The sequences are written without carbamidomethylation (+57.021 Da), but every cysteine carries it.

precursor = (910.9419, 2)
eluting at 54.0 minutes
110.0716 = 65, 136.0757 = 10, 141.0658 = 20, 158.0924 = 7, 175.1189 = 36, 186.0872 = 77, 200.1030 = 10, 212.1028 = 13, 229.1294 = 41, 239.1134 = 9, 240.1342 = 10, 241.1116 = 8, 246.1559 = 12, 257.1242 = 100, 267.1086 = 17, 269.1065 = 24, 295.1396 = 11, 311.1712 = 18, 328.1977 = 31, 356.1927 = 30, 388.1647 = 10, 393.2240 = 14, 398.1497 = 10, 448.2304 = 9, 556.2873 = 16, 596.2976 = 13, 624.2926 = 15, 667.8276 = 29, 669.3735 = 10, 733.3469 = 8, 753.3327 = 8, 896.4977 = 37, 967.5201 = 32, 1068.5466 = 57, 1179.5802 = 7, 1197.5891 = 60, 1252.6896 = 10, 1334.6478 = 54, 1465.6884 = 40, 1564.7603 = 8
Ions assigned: 175.1189 [y1 +R]; 246.1559 [y2 +A]; 393.2240 [y3 +F]; 556.2873 [y4 +Y]; 669.3735 [y5 +L]; 896.4977 [y7 +NL]; 1068.5466 [y9 +GD]; 1197.5891 [y10 +E]; 1334.6478 [y11 +H]; 667.8276 [y11^2]; 1465.6884 [y12 +M]; 733.3469 [y12^2]; 1564.7603 [y13 +V]; 186.0872 [b3 +GGA]; 257.1242 [b4 +A]; 356.1927 [b5 +V]; 624.2926 [b7 +MH]; 753.3327 [b8 +E]; 229.1294 [y2-NH3]; 1179.5802 [y10-H2O]; 239.1134 [b4-H2O]; 158.0924 [a3]; 328.1977 [a5]; 596.2976 [a7]; 200.1030 [internal GAA]; 241.1116 [internal MH-CO]; 267.1086 [internal HE]; 269.1065 [internal MH]; 398.1497 [internal MHE]; 110.0716 [imm. H]; 136.0757 [imm. Y]
Potential peptides:
- GGAAVMHEGDNLLYFAR	99%
Molecular formula: C80H121N23O24S
Calculated monoisotopic mass: 1819.8676 Da
Error: +0.9 ppm
Matched intensity: 87%
Backbone bonds with an ion: 12 of 16
Residues whose order the peaks leave open: G1-A3, G9-D10, N11-L12

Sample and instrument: Organism: Synechococcus elongatus PCC 7942 = FACHB-805. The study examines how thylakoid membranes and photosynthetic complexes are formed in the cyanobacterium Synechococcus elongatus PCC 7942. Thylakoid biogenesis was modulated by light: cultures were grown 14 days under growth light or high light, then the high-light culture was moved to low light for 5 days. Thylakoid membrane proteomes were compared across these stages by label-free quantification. The protease here was trypsin. Measured on Q Exactive.